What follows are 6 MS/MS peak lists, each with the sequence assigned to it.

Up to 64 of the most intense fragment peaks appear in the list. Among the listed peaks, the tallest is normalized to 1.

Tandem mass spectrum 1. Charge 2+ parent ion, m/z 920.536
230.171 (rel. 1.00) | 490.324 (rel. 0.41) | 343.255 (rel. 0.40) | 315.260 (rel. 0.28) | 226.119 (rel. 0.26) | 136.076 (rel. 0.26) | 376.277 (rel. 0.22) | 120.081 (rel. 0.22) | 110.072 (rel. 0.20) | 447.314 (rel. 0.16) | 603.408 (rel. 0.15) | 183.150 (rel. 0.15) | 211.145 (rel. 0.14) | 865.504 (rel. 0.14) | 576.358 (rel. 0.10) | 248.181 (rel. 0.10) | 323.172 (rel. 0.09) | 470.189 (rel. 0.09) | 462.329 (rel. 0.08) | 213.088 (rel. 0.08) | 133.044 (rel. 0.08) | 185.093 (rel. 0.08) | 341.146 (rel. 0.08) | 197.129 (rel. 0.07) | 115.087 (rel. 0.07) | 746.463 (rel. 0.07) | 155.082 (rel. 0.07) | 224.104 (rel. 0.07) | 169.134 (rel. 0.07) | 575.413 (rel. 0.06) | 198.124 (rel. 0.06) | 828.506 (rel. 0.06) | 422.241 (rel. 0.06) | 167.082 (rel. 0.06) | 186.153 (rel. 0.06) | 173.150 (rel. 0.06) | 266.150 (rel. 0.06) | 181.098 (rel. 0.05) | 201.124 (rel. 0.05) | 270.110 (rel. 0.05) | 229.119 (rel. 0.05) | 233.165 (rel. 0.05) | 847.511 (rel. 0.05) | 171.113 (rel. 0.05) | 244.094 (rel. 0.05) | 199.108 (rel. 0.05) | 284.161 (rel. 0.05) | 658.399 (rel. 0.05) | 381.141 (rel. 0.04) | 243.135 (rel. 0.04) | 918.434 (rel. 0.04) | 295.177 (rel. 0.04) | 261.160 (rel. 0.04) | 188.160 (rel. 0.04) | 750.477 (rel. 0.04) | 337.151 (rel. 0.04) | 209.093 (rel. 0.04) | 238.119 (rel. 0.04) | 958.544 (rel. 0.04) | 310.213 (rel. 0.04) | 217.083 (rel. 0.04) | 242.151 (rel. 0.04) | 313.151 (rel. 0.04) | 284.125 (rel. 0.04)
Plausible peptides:
1. [+229.1629]-IFIFN[+0.9840]QTGIEAK[+229.1629] 98%
Calculated monoisotopic mass: 1839.0548 Da
Fragment assignments:
230.171 (rel. 1.00) = whole tag | 490.324 (rel. 0.41) = b2+ | 343.255 (rel. 0.40) = b1+ | 315.260 (rel. 0.28) = a1+ | 226.119 (rel. 0.26) = none | 136.076 (rel. 0.26) = none | 376.277 (rel. 0.22) = y1+ | 120.081 (rel. 0.22) = F immonium | 110.072 (rel. 0.20) = none | 447.314 (rel. 0.16) = y2+ | 603.408 (rel. 0.15) = b3+ | 183.150 (rel. 0.15) = none | 211.145 (rel. 0.14) = none | 865.504 (rel. 0.14) = b5+ | 576.358 (rel. 0.10) = y3+ | 248.181 (rel. 0.10) = none | 323.172 (rel. 0.09) = none | 470.189 (rel. 0.09) = none | 462.329 (rel. 0.08) = a2+ | 213.088 (rel. 0.08) = none | 133.044 (rel. 0.08) = none | 185.093 (rel. 0.08) = none | 341.146 (rel. 0.08) = none | 197.129 (rel. 0.07) = none | 115.087 (rel. 0.07) = none | 746.463 (rel. 0.07) = y5+ | 155.082 (rel. 0.07) = none | 224.104 (rel. 0.07) = none | 169.134 (rel. 0.07) = none | 575.413 (rel. 0.06) = a3+ | 198.124 (rel. 0.06) = none | 828.506 (rel. 0.06) = none | 422.241 (rel. 0.06) = none | 167.082 (rel. 0.06) = none | 186.153 (rel. 0.06) = none | 173.150 (rel. 0.06) = none | 266.150 (rel. 0.06) = none | 181.098 (rel. 0.05) = none | 201.124 (rel. 0.05) = none | 270.110 (rel. 0.05) = none | 229.119 (rel. 0.05) = none | 233.165 (rel. 0.05) = none | 847.511 (rel. 0.05) = y6+ | 171.113 (rel. 0.05) = none | 244.094 (rel. 0.05) = none | 199.108 (rel. 0.05) = none | 284.161 (rel. 0.05) = none | 658.399 (rel. 0.05) = none | 381.141 (rel. 0.04) = none | 243.135 (rel. 0.04) = none | 918.434 (rel. 0.04) = none | 295.177 (rel. 0.04) = none | 261.160 (rel. 0.04) = none | 188.160 (rel. 0.04) = none | 750.477 (rel. 0.04) = b4+ | 337.151 (rel. 0.04) = none | 209.093 (rel. 0.04) = none | 238.119 (rel. 0.04) = none | 958.544 (rel. 0.04) = y7-NH3+ | 310.213 (rel. 0.04) = none | 217.083 (rel. 0.04) = none | 242.151 (rel. 0.04) = none | 313.151 (rel. 0.04) = none | 284.125 (rel. 0.04) = none

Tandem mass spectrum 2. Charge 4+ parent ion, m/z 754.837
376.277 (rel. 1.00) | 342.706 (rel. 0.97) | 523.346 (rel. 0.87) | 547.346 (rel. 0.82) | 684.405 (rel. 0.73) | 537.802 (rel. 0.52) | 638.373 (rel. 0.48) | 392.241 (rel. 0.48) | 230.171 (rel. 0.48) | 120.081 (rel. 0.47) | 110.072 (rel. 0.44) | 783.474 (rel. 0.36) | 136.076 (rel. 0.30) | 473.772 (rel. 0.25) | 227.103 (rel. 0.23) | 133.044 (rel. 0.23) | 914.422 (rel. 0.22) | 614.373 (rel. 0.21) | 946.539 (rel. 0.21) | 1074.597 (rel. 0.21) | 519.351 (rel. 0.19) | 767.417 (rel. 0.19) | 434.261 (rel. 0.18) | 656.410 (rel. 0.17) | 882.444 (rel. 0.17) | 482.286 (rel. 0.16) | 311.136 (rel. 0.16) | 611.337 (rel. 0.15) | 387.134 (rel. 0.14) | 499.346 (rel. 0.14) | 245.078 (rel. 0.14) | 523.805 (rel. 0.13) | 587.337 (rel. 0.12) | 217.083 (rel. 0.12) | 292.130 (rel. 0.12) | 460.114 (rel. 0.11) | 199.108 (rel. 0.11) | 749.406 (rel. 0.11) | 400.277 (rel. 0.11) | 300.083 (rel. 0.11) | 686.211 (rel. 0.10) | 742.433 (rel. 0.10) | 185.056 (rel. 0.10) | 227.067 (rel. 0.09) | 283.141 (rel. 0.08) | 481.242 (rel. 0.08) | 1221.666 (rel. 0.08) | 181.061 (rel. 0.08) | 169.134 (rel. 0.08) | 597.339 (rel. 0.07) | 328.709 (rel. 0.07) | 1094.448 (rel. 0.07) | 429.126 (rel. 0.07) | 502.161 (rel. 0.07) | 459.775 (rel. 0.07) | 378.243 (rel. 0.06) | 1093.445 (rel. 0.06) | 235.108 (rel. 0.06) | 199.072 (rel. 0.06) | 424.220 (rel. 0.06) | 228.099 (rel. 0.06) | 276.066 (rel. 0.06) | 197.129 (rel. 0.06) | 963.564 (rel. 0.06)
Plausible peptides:
1. [+229.1629]-FGIHVYQFPEC[+57.0215]DS[+79.9663]DEDEDFK[+229.1629] with an M+1 precursor 99%
Calculated monoisotopic mass: 3014.3087 Da
Fragment assignments:
376.277 (rel. 1.00) = y1+ | 342.706 (rel. 0.97) = b4++ | 523.346 (rel. 0.87) = y2+ | 547.346 (rel. 0.82) = b3+ | 684.405 (rel. 0.73) = b4+ | 537.802 (rel. 0.52) = b7++ | 638.373 (rel. 0.48) = y3+ | 392.241 (rel. 0.48) = b5++ | 230.171 (rel. 0.48) = whole tag | 120.081 (rel. 0.47) = F immonium | 110.072 (rel. 0.44) = H immonium | 783.474 (rel. 0.36) = b5+ | 136.076 (rel. 0.30) = Y immonium | 473.772 (rel. 0.25) = b6++ | 227.103 (rel. 0.23) = int PE | 133.044 (rel. 0.23) = C(cam) immonium | 914.422 (rel. 0.22) = none | 614.373 (rel. 0.21) = none | 946.539 (rel. 0.21) = b6+ | 1074.597 (rel. 0.21) = b7+ | 519.351 (rel. 0.19) = a3+ | 767.417 (rel. 0.19) = y4+ | 434.261 (rel. 0.18) = b2+ | 656.410 (rel. 0.17) = a4+ | 882.444 (rel. 0.17) = y5+ | 482.286 (rel. 0.16) = none | 311.136 (rel. 0.16) = none | 611.337 (rel. 0.15) = b8++ | 387.134 (rel. 0.14) = int PEC[+57.0215] | 499.346 (rel. 0.14) = none | 245.078 (rel. 0.14) = int DE | 523.805 (rel. 0.13) = none | 587.337 (rel. 0.12) = none | 217.083 (rel. 0.12) = int DE-CO | 292.130 (rel. 0.12) = int YQ | 460.114 (rel. 0.11) = none | 199.108 (rel. 0.11) = int PE-CO | 749.406 (rel. 0.11) = y4-H2O+ | 400.277 (rel. 0.11) = none | 300.083 (rel. 0.11) = none | 686.211 (rel. 0.10) = none | 742.433 (rel. 0.10) = none | 185.056 (rel. 0.10) = none | 227.067 (rel. 0.09) = int DE-H2O | 283.141 (rel. 0.08) = none | 481.242 (rel. 0.08) = none | 1221.666 (rel. 0.08) = b8+ | 181.061 (rel. 0.08) = none | 169.134 (rel. 0.08) = none | 597.339 (rel. 0.07) = none | 328.709 (rel. 0.07) = none | 1094.448 (rel. 0.07) = none | 429.126 (rel. 0.07) = none | 502.161 (rel. 0.07) = int PEC[+57.0215]D | 459.775 (rel. 0.07) = none | 378.243 (rel. 0.06) = none | 1093.445 (rel. 0.06) = none | 235.108 (rel. 0.06) = none | 199.072 (rel. 0.06) = none | 424.220 (rel. 0.06) = none | 228.099 (rel. 0.06) = none | 276.066 (rel. 0.06) = int C[+57.0215]D | 197.129 (rel. 0.06) = none | 963.564 (rel. 0.06) = none

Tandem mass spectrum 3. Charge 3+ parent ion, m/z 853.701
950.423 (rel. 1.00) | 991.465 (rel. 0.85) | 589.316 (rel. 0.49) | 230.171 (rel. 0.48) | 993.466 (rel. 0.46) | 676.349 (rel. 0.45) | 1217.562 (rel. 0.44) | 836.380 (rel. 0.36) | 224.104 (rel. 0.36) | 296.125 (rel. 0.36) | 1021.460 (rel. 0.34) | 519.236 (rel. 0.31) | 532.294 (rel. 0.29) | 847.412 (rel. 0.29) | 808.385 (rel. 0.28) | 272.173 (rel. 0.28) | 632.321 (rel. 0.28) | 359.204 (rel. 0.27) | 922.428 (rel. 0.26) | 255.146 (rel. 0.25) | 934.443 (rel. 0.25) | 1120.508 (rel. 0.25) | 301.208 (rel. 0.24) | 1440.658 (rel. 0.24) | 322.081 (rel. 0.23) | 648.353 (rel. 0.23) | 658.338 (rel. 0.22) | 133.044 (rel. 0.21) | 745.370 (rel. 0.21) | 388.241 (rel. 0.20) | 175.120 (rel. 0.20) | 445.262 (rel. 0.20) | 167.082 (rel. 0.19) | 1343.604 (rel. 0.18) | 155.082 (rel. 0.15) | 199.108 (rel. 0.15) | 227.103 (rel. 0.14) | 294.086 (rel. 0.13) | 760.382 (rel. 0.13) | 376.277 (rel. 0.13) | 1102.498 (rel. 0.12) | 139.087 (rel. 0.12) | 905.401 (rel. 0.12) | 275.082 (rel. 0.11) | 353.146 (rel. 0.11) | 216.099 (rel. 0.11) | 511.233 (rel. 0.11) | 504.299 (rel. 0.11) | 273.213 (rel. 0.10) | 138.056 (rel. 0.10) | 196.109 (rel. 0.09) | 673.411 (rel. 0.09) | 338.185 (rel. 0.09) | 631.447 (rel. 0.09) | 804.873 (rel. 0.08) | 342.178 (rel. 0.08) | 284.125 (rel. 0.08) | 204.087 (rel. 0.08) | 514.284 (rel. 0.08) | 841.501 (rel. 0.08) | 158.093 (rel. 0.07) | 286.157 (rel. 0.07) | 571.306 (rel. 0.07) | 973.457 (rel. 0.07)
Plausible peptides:
1. [+229.1629]-ASGSGSC[+57.0215]NAPGS[+79.9663]PEGSSQLC[+57.0215]SPR 99%
Calculated monoisotopic mass: 2558.0730 Da
Fragment assignments:
950.423 (rel. 1.00) = b8+ | 991.465 (rel. 0.85) = y9+ | 589.316 (rel. 0.49) = b5+ | 230.171 (rel. 0.48) = whole tag | 993.466 (rel. 0.46) = a9+ | 676.349 (rel. 0.45) = b6+ | 1217.562 (rel. 0.44) = y11+ | 836.380 (rel. 0.36) = b7+ | 224.104 (rel. 0.36) = none | 296.125 (rel. 0.36) = none | 1021.460 (rel. 0.34) = b9+ | 519.236 (rel. 0.31) = y4+ | 532.294 (rel. 0.29) = b4+ | 847.412 (rel. 0.29) = y7+ | 808.385 (rel. 0.28) = a7+ | 272.173 (rel. 0.28) = y2+ | 632.321 (rel. 0.28) = y5+ | 359.204 (rel. 0.27) = y3+ | 922.428 (rel. 0.26) = a8+ | 255.146 (rel. 0.25) = y2-NH3+ | 934.443 (rel. 0.25) = y8+ | 1120.508 (rel. 0.25) = y10+ | 301.208 (rel. 0.24) = b1+ | 1440.658 (rel. 0.24) = y14-H3PO4+ | 322.081 (rel. 0.23) = int PGS[+79.9663] | 648.353 (rel. 0.23) = a6+ | 658.338 (rel. 0.22) = b6-H2O+ | 133.044 (rel. 0.21) = C(cam) immonium | 745.370 (rel. 0.21) = none | 388.241 (rel. 0.20) = b2+ | 175.120 (rel. 0.20) = y1+ | 445.262 (rel. 0.20) = b3+ | 167.082 (rel. 0.19) = none | 1343.604 (rel. 0.18) = y13-H3PO4+ | 155.082 (rel. 0.15) = int PG | 199.108 (rel. 0.15) = int PE-CO | 227.103 (rel. 0.14) = int PE | 294.086 (rel. 0.13) = none | 760.382 (rel. 0.13) = y6+ | 376.277 (rel. 0.13) = none | 1102.498 (rel. 0.12) = y10-H2O+ | 139.087 (rel. 0.12) = none | 905.401 (rel. 0.12) = none | 275.082 (rel. 0.11) = int C[+57.0215]N | 353.146 (rel. 0.11) = none | 216.099 (rel. 0.11) = int SQ | 511.233 (rel. 0.11) = none | 504.299 (rel. 0.11) = a4+ | 273.213 (rel. 0.10) = a1+ | 138.056 (rel. 0.10) = none | 196.109 (rel. 0.09) = none | 673.411 (rel. 0.09) = none | 338.185 (rel. 0.09) = none | 631.447 (rel. 0.09) = none | 804.873 (rel. 0.08) = none | 342.178 (rel. 0.08) = y3-NH3+ | 284.125 (rel. 0.08) = int PEG | 204.087 (rel. 0.08) = none | 514.284 (rel. 0.08) = b4-H2O+ | 841.501 (rel. 0.08) = none | 158.093 (rel. 0.07) = y1-NH3+ | 286.157 (rel. 0.07) = none | 571.306 (rel. 0.07) = b5-H2O+ | 973.457 (rel. 0.07) = y9-H2O+

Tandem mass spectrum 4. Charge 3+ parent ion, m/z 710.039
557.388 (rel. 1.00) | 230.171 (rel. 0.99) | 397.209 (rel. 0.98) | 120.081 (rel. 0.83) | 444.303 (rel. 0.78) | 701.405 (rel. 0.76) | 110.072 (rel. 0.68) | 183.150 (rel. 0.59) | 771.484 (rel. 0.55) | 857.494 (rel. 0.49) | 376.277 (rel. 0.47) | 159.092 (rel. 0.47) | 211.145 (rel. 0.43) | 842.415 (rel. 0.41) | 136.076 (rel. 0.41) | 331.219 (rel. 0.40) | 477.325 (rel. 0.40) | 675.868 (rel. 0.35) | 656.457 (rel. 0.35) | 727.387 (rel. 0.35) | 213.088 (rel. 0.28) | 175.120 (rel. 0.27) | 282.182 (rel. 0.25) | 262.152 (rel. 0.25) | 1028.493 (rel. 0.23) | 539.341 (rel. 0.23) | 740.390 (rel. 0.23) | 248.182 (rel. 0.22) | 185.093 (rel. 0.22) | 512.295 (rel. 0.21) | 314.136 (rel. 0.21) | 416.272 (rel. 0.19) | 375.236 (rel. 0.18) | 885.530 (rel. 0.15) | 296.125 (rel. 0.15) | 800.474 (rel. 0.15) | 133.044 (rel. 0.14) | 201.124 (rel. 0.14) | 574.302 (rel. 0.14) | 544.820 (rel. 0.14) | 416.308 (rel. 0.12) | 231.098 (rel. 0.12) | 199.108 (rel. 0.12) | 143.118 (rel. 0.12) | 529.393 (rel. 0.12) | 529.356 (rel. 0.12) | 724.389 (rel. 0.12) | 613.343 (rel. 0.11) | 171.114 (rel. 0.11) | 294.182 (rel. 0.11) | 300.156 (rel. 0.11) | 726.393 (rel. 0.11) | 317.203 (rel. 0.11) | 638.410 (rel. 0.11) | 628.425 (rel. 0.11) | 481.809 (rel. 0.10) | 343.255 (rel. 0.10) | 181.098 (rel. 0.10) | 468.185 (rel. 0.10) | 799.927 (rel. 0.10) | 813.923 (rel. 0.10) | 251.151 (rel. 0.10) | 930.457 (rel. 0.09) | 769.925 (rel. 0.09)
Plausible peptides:
1. [+229.1629]-TILVDNNTWN[+0.9840]NTHISR 95%
2. [+229.1629]-TILVDNNTWNN[+0.9840]THISR 5%
These differ only in where the modification sits.
Calculated monoisotopic mass: 2127.0912 Da
Fragment assignments (first sequence):
557.388 (rel. 1.00) = b3+ | 230.171 (rel. 0.99) = whole tag | 397.209 (rel. 0.98) = none | 120.081 (rel. 0.83) = none | 444.303 (rel. 0.78) = b2+ | 701.405 (rel. 0.76) = none | 110.072 (rel. 0.68) = H immonium | 183.150 (rel. 0.59) = none | 771.484 (rel. 0.55) = b5+ | 857.494 (rel. 0.49) = none | 376.277 (rel. 0.47) = none | 159.092 (rel. 0.47) = W immonium | 211.145 (rel. 0.43) = none | 842.415 (rel. 0.41) = y7+ | 136.076 (rel. 0.41) = none | 331.219 (rel. 0.40) = b1+ | 477.325 (rel. 0.40) = none | 675.868 (rel. 0.35) = none | 656.457 (rel. 0.35) = b4+ | 727.387 (rel. 0.35) = y6+ | 213.088 (rel. 0.28) = none | 175.120 (rel. 0.27) = y1+ | 282.182 (rel. 0.25) = none | 262.152 (rel. 0.25) = y2+ | 1028.493 (rel. 0.23) = y8+ | 539.341 (rel. 0.23) = none | 740.390 (rel. 0.23) = none | 248.182 (rel. 0.22) = none | 185.093 (rel. 0.22) = none | 512.295 (rel. 0.21) = y4+ | 314.136 (rel. 0.21) = none | 416.272 (rel. 0.19) = none | 375.236 (rel. 0.18) = y3+ | 885.530 (rel. 0.15) = b6+ | 296.125 (rel. 0.15) = none | 800.474 (rel. 0.15) = none | 133.044 (rel. 0.14) = none | 201.124 (rel. 0.14) = none | 574.302 (rel. 0.14) = none | 544.820 (rel. 0.14) = none | 416.308 (rel. 0.12) = a2+ | 231.098 (rel. 0.12) = none | 199.108 (rel. 0.12) = none | 143.118 (rel. 0.12) = none | 529.393 (rel. 0.12) = a3+ | 529.356 (rel. 0.12) = none | 724.389 (rel. 0.12) = none | 613.343 (rel. 0.11) = y5+ | 171.114 (rel. 0.11) = none | 294.182 (rel. 0.11) = none | 300.156 (rel. 0.11) = none | 726.393 (rel. 0.11) = none | 317.203 (rel. 0.11) = none | 638.410 (rel. 0.11) = none | 628.425 (rel. 0.11) = none | 481.809 (rel. 0.10) = none | 343.255 (rel. 0.10) = none | 181.098 (rel. 0.10) = none | 468.185 (rel. 0.10) = int N[+0.9840]NTH | 799.927 (rel. 0.10) = none | 813.923 (rel. 0.10) = none | 251.151 (rel. 0.10) = none | 930.457 (rel. 0.09) = none | 769.925 (rel. 0.09) = none

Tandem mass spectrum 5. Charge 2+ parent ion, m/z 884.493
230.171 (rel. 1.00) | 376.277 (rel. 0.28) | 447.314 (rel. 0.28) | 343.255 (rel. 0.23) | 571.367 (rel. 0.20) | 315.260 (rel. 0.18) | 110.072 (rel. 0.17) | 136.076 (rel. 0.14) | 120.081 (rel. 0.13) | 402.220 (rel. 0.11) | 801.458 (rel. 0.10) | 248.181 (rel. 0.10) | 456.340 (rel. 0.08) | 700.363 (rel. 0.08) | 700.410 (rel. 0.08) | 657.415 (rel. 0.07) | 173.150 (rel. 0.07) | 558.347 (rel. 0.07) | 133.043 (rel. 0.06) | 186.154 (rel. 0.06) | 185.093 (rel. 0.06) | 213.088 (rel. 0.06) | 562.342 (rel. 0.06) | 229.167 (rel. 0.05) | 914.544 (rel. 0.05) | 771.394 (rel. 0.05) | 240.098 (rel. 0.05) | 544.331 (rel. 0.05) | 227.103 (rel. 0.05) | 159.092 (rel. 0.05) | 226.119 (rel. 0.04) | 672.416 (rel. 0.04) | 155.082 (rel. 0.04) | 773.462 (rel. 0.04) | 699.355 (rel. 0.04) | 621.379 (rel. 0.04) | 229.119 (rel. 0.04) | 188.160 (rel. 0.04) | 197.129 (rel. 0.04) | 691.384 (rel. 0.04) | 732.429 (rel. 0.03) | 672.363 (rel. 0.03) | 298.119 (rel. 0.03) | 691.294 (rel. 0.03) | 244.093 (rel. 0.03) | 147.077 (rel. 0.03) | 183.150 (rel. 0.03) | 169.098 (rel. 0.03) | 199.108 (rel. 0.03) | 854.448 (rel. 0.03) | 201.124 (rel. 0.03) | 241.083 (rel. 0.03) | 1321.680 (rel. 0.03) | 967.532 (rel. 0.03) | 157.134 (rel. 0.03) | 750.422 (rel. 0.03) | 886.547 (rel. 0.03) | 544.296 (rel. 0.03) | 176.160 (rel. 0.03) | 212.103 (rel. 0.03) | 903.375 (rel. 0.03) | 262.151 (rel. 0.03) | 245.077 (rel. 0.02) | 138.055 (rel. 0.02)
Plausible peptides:
1. [+229.1629]-ILN[+0.9840]ETLYEN[+0.9840]AK[+229.1629] 99%
Calculated monoisotopic mass: 1766.9708 Da
Fragment assignments:
230.171 (rel. 1.00) = whole tag | 376.277 (rel. 0.28) = y1+ | 447.314 (rel. 0.28) = y2+ | 343.255 (rel. 0.23) = b1+ | 571.367 (rel. 0.20) = b3+ | 315.260 (rel. 0.18) = a1+ | 110.072 (rel. 0.17) = none | 136.076 (rel. 0.14) = Y immonium | 120.081 (rel. 0.13) = none | 402.220 (rel. 0.11) = none | 801.458 (rel. 0.10) = b5+ | 248.181 (rel. 0.10) = none | 456.340 (rel. 0.08) = b2+ | 700.363 (rel. 0.08) = none | 700.410 (rel. 0.08) = b4+ | 657.415 (rel. 0.07) = none | 173.150 (rel. 0.07) = none | 558.347 (rel. 0.07) = none | 133.043 (rel. 0.06) = none | 186.154 (rel. 0.06) = none | 185.093 (rel. 0.06) = none | 213.088 (rel. 0.06) = none | 562.342 (rel. 0.06) = y3+ | 229.167 (rel. 0.05) = none | 914.544 (rel. 0.05) = b6+ | 771.394 (rel. 0.05) = none | 240.098 (rel. 0.05) = none | 544.331 (rel. 0.05) = y3-H2O+ | 227.103 (rel. 0.05) = none | 159.092 (rel. 0.05) = none | 226.119 (rel. 0.04) = none | 672.416 (rel. 0.04) = a4+ | 155.082 (rel. 0.04) = none | 773.462 (rel. 0.04) = a5+ | 699.355 (rel. 0.04) = none | 621.379 (rel. 0.04) = none | 229.119 (rel. 0.04) = none | 188.160 (rel. 0.04) = none | 197.129 (rel. 0.04) = none | 691.384 (rel. 0.04) = y4+ | 732.429 (rel. 0.03) = none | 672.363 (rel. 0.03) = none | 298.119 (rel. 0.03) = none | 691.294 (rel. 0.03) = none | 244.093 (rel. 0.03) = none | 147.077 (rel. 0.03) = none | 183.150 (rel. 0.03) = none | 169.098 (rel. 0.03) = none | 199.108 (rel. 0.03) = none | 854.448 (rel. 0.03) = y5+ | 201.124 (rel. 0.03) = none | 241.083 (rel. 0.03) = none | 1321.680 (rel. 0.03) = b9+ | 967.532 (rel. 0.03) = y6+ | 157.134 (rel. 0.03) = none | 750.422 (rel. 0.03) = none | 886.547 (rel. 0.03) = a6+ | 544.296 (rel. 0.03) = none | 176.160 (rel. 0.03) = none | 212.103 (rel. 0.03) = none | 903.375 (rel. 0.03) = none | 262.151 (rel. 0.03) = none | 245.077 (rel. 0.02) = none | 138.055 (rel. 0.02) = none

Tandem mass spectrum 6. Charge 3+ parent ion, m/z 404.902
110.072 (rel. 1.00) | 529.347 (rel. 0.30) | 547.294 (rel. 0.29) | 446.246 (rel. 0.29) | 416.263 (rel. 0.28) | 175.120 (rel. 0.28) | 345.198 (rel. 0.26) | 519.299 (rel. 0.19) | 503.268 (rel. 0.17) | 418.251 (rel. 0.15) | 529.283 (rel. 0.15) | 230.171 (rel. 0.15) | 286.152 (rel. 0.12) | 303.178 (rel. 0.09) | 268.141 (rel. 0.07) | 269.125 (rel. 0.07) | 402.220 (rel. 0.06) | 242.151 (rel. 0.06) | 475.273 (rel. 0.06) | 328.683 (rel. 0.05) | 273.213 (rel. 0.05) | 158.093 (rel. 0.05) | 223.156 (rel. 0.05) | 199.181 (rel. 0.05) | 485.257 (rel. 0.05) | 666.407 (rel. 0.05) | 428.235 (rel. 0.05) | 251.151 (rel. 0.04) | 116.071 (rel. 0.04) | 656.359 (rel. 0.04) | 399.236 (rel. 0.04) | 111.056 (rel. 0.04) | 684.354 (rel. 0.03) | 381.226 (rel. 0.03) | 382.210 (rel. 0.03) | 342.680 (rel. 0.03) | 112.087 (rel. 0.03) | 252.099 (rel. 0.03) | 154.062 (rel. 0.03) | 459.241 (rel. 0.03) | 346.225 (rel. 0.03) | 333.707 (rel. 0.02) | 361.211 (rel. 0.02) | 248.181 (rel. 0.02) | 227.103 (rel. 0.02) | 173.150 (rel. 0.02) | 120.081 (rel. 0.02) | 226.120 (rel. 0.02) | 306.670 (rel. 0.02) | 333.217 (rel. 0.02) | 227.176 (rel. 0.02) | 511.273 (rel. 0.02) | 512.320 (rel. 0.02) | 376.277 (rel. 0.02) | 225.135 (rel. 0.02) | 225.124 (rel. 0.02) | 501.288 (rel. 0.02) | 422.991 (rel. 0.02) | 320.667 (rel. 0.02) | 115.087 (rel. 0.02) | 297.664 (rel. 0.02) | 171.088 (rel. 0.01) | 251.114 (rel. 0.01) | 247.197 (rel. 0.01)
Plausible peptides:
1. [+229.1629]-N[+0.9840]TTHLLQR 99%
Calculated monoisotopic mass: 1211.6825 Da
Fragment assignments:
110.072 (rel. 1.00) = H immonium | 529.347 (rel. 0.30) = y4+ | 547.294 (rel. 0.29) = b3+ | 446.246 (rel. 0.29) = b2+ | 416.263 (rel. 0.28) = y3+ | 175.120 (rel. 0.28) = y1+ | 345.198 (rel. 0.26) = b1+ | 519.299 (rel. 0.19) = a3+ | 503.268 (rel. 0.17) = none | 418.251 (rel. 0.15) = a2+ | 529.283 (rel. 0.15) = b3-H2O+ | 230.171 (rel. 0.15) = whole tag | 286.152 (rel. 0.12) = y2-NH3+ | 303.178 (rel. 0.09) = y2+ | 268.141 (rel. 0.07) = none | 269.125 (rel. 0.07) = none | 402.220 (rel. 0.06) = none | 242.151 (rel. 0.06) = int LQ | 475.273 (rel. 0.06) = none | 328.683 (rel. 0.05) = none | 273.213 (rel. 0.05) = none | 158.093 (rel. 0.05) = y1-NH3+ | 223.156 (rel. 0.05) = int HL-CO | 199.181 (rel. 0.05) = int LL-CO | 485.257 (rel. 0.05) = none | 666.407 (rel. 0.05) = y5+ | 428.235 (rel. 0.05) = b2-H2O+ | 251.151 (rel. 0.04) = int HL | 116.071 (rel. 0.04) = none | 656.359 (rel. 0.04) = a4+ | 399.236 (rel. 0.04) = none | 111.056 (rel. 0.04) = none | 684.354 (rel. 0.03) = b4+ | 381.226 (rel. 0.03) = none | 382.210 (rel. 0.03) = none | 342.680 (rel. 0.03) = b4++ | 112.087 (rel. 0.03) = R-NH3 immonium | 252.099 (rel. 0.03) = none | 154.062 (rel. 0.03) = none | 459.241 (rel. 0.03) = none | 346.225 (rel. 0.03) = none | 333.707 (rel. 0.02) = y5++ | 361.211 (rel. 0.02) = none | 248.181 (rel. 0.02) = none | 227.103 (rel. 0.02) = none | 173.150 (rel. 0.02) = none | 120.081 (rel. 0.02) = none | 226.120 (rel. 0.02) = none | 306.670 (rel. 0.02) = none | 333.217 (rel. 0.02) = none | 227.176 (rel. 0.02) = int LL | 511.273 (rel. 0.02) = none | 512.320 (rel. 0.02) = y4-NH3+ | 376.277 (rel. 0.02) = none | 225.135 (rel. 0.02) = none | 225.124 (rel. 0.02) = none | 501.288 (rel. 0.02) = none | 422.991 (rel. 0.02) = none | 320.667 (rel. 0.02) = none | 115.087 (rel. 0.02) = none | 297.664 (rel. 0.02) = none | 171.088 (rel. 0.01) = none | 251.114 (rel. 0.01) = none | 247.197 (rel. 0.01) = none

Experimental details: The material is from Mus musculus.